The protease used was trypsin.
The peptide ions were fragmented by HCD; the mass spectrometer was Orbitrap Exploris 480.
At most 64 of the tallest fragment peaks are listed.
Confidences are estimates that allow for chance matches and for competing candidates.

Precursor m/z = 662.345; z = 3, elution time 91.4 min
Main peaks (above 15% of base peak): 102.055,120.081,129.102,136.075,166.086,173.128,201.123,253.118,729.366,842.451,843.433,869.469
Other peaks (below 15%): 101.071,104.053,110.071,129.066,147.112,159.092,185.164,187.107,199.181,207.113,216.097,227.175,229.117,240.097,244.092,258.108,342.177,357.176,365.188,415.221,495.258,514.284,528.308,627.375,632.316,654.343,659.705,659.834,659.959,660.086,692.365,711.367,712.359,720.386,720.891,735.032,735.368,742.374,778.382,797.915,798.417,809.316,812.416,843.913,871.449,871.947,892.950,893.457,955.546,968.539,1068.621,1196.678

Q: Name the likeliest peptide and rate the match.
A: SIVDMNEGALLLPHFNSK (99%)

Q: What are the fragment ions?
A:
| m/z | ion |
|---|---|
| 173.128 | a(2) |
| 729.366 | y(6) |
| 201.123 | b(2) |
| 120.081 | immonium F |
| 129.102 | y(1)-H2O |
| 166.086 | y(3)-NH3^2 |
| 842.451 | y(7) |
| 102.055 | immonium E |
| 843.433 | y(15)^2 |
| 955.546 | y(8) |
| 240.097 | internal EGA-H2O |
| 1068.621 | y(9) |
| 101.071 | internal GA-CO |
| 1196.678 | y(11) |
| 199.181 | internal LL-CO |
| 258.108 | internal EGA |
| 893.457 | y(16)^2 isotope |
| 104.053 | immonium M |
| 110.071 | immonium H |
| 227.175 | internal LL |
| 129.066 | internal GA |
| 415.221 | b(4) |
| 216.097 | internal NE-CO |
| 147.112 | y(1) |
| 892.950 | y(16)^2 |
| 632.316 | y(5) |
| 365.188 | y(6)^2 |
| 244.092 | internal NE |
| 711.367 | y(6)-H2O |
| 495.258 | y(4) |
| 720.891 | y(13)^2 isotope |
| 720.386 | y(13)^2 |

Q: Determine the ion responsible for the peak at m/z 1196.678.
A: That peak, m/z 1196.678, is y(11): the last 11 residues (GALLLPHFNSK), charge 1+.

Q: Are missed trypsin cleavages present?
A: No, none.

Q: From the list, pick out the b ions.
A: b2 and b4.